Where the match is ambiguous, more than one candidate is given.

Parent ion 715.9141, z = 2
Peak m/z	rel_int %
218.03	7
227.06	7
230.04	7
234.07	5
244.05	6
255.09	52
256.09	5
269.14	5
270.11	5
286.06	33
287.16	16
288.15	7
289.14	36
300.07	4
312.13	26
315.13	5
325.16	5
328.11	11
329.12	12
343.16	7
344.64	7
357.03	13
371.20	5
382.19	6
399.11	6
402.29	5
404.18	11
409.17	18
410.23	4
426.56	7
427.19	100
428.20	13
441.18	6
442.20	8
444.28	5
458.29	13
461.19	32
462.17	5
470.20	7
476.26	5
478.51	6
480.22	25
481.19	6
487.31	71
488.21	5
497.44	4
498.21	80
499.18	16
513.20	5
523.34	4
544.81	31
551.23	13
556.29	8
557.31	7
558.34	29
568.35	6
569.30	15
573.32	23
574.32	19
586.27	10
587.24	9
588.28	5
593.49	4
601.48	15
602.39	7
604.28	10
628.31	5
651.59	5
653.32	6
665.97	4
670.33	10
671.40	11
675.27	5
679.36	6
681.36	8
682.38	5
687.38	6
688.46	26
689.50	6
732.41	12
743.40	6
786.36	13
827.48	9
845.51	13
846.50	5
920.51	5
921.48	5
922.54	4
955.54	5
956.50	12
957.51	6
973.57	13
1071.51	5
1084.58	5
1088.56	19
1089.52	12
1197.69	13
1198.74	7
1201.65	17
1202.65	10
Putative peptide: TKIDQLKQELSK
Assignment confidence: 0.99
Share of listed intensity explained: 34%
Bonds covered: 9 of 11
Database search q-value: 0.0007
Order taken from the database: T1-K2, S11-K12
Peak annotations: 230.04 is b(2); 234.07 is y(2); 315.13 is a(3); 325.16 is b(3)-18; 329.12 is y(3)-18; 343.16 is b(3); 441.18 is b(4)-17; 458.29 is b(4); 476.26 is y(4); 487.31 is y(8)(2+); 544.81 is y(9)(2+); 558.34 is a(5); 568.35 is b(5)-18; 569.30 is b(5)-17; 586.27 is b(5); 601.48 is y(10)(2+); 604.28 is y(5); 671.40 is a(6); 681.36 is b(6)-18; 732.41 is y(6); 827.48 is b(7); 845.51 is y(7); 846.50 is y(7)+i; 956.50 is y(8)-17; 957.51 is y(8)-17+i; 973.57 is y(8); 1071.51 is y(9)-17; 1084.58 is b(9); 1088.56 is y(9); 1089.52 is y(9)+i; 1197.69 is b(10); 1198.74 is b(10)+i; 1201.65 is y(10); 1202.65 is y(10)+i

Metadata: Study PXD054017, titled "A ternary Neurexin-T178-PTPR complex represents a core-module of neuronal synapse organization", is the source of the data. The study covers Mus musculus and Rattus norvegicus. Recorded for this sample: material: brain membrane fraction; treatment: affinity purification with anti-NRX1A; method: Orbitrap Elite, CID top10. Digest: trypsin. Fragments were measured at unit resolution, so match them within 0.5 m/z.